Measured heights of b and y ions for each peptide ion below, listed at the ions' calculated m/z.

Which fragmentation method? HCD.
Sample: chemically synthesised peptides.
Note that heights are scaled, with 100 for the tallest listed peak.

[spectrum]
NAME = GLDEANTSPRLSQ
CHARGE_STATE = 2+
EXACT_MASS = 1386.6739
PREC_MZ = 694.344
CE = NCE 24
ProductMz  Abund  label
147.076  28  y1
171.113  22  b2
234.108  27  y2
286.140  44  b3
347.193  6  y3
415.182  28  b4
486.219  35  b5
503.294  7  y4
551.778  4  y10^2+
577.794  2  b11^2+
600.346  100  y5
609.291  10  y11^2+
621.310  4  b12^2+
687.378  75  y6
701.310  15  b7
788.426  40  y7
902.469  54  y8
973.506  30  y9
1041.496  3  b10
1102.549  7  y10
1154.580  7  b11
1217.576  9  y11
1241.612  8  b12

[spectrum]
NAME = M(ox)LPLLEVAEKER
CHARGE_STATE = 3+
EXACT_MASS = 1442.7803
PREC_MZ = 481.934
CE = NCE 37
ProductMz  Abund  label
175.119  33  y1
261.127  13  b2
281.153  2  y4^2+
304.162  12  y2
316.672  10  y5^2+
358.180  3  b3
366.206  13  y6^2+
430.727  8  y7^2+
432.257  37  y3
471.264  3  b4
487.269  21  y8^2+
543.811  10  y9^2+
561.299  36  y4
584.348  2  b5
592.338  15  y10^2+
632.336  96  y5
713.390  3  b6
731.405  74  y6
860.447  83  y7
973.531  100  y8
1086.615  27  y9

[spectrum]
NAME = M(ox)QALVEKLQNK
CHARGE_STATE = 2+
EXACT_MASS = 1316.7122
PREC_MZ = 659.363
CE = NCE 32
ProductMz  Abund  label
147.113  10  y1
261.156  33  y2
276.101  82  b2
347.138  100  b3
389.214  17  y3
429.756  2  y7^2+
460.222  28  b4
486.298  3  y8^2+
502.298  31  y4
521.816  10  y9^2+
529.289  1  b9^2+
559.291  8  b5
585.846  5  y10^2+
630.393  29  y5
688.333  4  b6
759.436  52  y6
816.428  2  b7
858.504  70  y7
929.512  6  b8
971.588  62  y8
1042.625  74  y9
1057.571  6  b9
1170.684  5  y10

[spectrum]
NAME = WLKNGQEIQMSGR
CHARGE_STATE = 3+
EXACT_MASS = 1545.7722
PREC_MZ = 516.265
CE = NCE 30
ProductMz  Abund  label
175.119  10  y1
232.140  5  y2
289.639  1  y5^2+
300.171  11  b2
319.172  28  y3
364.198  4  b6^2+
428.719  8  b7^2+
450.213  64  y4
503.243  2  y9^2+
560.264  12  y10^2+
578.271  100  y5
599.330  3  b5
624.312  25  y11^2+
680.854  12  y12^2+
691.356  25  y6
727.389  7  b6
820.398  11  y7
856.431  22  b7
969.515  4  b8
1005.478  4  y9
1119.521  8  y10

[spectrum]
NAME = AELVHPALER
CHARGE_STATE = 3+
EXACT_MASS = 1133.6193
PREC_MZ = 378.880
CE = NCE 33
ProductMz  Abund  label
175.119  13  y1
201.087  11  b2
293.171  10  y5^2+
304.162  2  y2
314.171  2  b3
361.701  16  y6^2+
417.246  6  y3
467.777  2  y8^2+
488.283  12  y4
585.336  100  y5
722.394  14  y6
821.463  3  y7

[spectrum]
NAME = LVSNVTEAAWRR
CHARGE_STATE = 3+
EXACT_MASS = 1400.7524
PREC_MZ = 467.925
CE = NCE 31
ProductMz  Abund  label
175.119  5  y1
213.160  7  b2
330.190  3  y5^2+
394.712  2  y6^2+
445.236  5  y7^2+
494.770  3  y8^2+
551.791  6  y9^2+
595.307  100  y10^2+
644.841  21  y11^2+
659.374  2  y5
889.464  2  y7

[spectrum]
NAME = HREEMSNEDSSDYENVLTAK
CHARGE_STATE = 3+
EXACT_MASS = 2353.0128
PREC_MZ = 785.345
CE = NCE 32
ProductMz  Abund  label
147.113  34  y1
212.109  4  b3^2+
218.150  30  y2
276.630  22  b4^2+
294.167  22  b2
319.198  66  y3
342.150  18  b5^2+
385.666  27  b6^2+
423.210  9  b3
432.282  55  y4
442.688  57  b7^2+
507.209  49  b8^2+
531.350  16  y5
552.253  42  b4
564.722  100  b9^2+
608.238  35  b10^2+
645.393  43  y6
651.754  5  b11^2+
683.293  45  b5
709.268  49  b12^2+
770.325  25  b6
774.436  45  y7
790.800  12  b13^2+
855.321  12  b14^2+
884.368  43  b7
912.342  28  b15^2+
937.499  44  y8
961.877  9  b16^2+
1013.411  22  b8
1052.526  42  y9
1128.438  32  b9
1139.558  34  y10
1215.469  5  b10
1226.590  28  y11
1341.617  17  y12
1417.528  12  b12